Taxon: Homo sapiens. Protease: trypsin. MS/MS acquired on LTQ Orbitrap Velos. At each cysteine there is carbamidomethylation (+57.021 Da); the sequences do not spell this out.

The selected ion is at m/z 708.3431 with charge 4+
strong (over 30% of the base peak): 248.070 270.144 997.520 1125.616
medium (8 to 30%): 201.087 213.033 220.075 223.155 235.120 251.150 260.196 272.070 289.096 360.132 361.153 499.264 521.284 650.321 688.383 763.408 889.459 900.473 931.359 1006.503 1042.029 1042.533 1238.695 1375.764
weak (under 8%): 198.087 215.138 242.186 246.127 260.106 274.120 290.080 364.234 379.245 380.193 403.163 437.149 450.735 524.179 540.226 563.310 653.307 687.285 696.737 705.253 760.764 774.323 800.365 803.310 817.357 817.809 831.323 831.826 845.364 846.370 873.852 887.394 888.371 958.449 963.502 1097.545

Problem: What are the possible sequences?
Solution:
- SCLVCQASFCELHLKPHLEGAAFR (very strong, 99%)

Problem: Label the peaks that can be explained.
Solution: 220.075 a2; 223.155 LH-CO internal; 235.120 PH internal; 242.186 LK internal; 246.127 CL-CO internal; 248.070 b2; 251.150 LH internal; 260.106 VC internal; 272.070 CE-H2O internal; 274.120 CL internal; 289.096 CQ internal; 290.080 CE internal; 360.132 CQA internal; 361.153 b3; 364.234 LHL internal; 379.245 HLK internal; 380.193 ELH internal; 403.163 CEL internal; 437.149 FCE internal; 450.735 y8^2+; 499.264 y9^2+; 521.284 y5; 524.179 SFCE internal; 540.226 CELH internal; 563.310 y10^2+; 650.321 y6; 688.383 y12^2+; 763.408 y7; 888.371 b8-H2O; 889.459 y15^2+; 900.473 y8; 997.520 y9; 1006.503 y17^2+; 1042.029 y18^2+; 1042.533 y18^2+ M+1; 1097.545 y19-NH3^2+; 1125.616 y10; 1238.695 y11; 1375.764 y12

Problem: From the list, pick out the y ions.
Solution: y5, y6, y7, y8, y9, y10, y11, y12, y15, y17 and y18.

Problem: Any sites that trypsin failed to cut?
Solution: Missed sites: 0.

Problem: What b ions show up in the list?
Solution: b2 and b3.